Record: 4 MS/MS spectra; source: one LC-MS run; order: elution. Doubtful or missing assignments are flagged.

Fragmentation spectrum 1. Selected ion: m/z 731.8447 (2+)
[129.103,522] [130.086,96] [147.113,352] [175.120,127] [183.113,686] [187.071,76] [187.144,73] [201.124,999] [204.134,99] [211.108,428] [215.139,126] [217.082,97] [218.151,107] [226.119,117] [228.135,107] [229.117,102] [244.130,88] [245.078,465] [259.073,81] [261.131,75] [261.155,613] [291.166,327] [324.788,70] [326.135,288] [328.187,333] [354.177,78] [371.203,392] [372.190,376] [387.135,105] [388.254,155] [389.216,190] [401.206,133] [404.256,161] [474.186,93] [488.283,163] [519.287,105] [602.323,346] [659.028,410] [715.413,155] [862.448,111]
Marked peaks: 129.103 y1-H2O, 130.086 y1-NH3, 147.113 y1, 201.124 a2, 211.108 b2-H2O, 217.082 internal DE-CO, 228.135 internal IN, 229.117 b2, 244.130 y2-NH3, 245.078 internal DE, 261.155 y2, 326.135 b3-H2O, 371.203 y3-H2O, 372.190 y3-NH3, 389.216 y3, 488.283 y4, 602.323 y5, 715.413 y6, 862.448 y7
Peptide call: EVDEQM(+15.99)INVQNK
Certainty: about even
Other possibilities: EVDEQM(+15.99)LNVQNK - about even

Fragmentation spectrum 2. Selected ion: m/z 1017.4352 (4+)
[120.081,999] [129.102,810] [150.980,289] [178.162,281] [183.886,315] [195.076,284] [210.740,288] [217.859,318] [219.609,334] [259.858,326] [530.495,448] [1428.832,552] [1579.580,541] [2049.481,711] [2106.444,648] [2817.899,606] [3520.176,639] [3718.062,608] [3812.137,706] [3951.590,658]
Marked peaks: -
Peptide call: unknown

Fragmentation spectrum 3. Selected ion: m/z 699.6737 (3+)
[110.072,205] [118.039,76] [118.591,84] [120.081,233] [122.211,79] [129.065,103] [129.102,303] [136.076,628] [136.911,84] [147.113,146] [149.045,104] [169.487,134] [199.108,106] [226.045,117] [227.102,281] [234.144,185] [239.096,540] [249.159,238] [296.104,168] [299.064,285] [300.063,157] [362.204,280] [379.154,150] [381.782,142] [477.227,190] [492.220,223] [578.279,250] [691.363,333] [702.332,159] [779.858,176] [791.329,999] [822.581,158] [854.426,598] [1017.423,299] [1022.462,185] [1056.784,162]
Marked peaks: -
Peptide call: no confident match

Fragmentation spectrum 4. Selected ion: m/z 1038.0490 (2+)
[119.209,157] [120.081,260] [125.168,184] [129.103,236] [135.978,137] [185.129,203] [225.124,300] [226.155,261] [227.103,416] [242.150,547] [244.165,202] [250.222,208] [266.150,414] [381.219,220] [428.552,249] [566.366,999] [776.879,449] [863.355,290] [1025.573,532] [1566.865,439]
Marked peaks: -
Peptide call: not identified

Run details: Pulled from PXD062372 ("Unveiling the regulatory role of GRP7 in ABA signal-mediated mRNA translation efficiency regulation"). The sample was taken from Arabidopsis thaliana. Sample details: material: seedlings, 3 days old; strain: Col-0; genotype: wild type (no FLAG tag); extract: anti-FLAG immunoprecipitate; method: in-gel digest, nanoLC-MS/MS Q Exactive. The digesting enzyme was trypsin. Precursors were fragmented using HCD.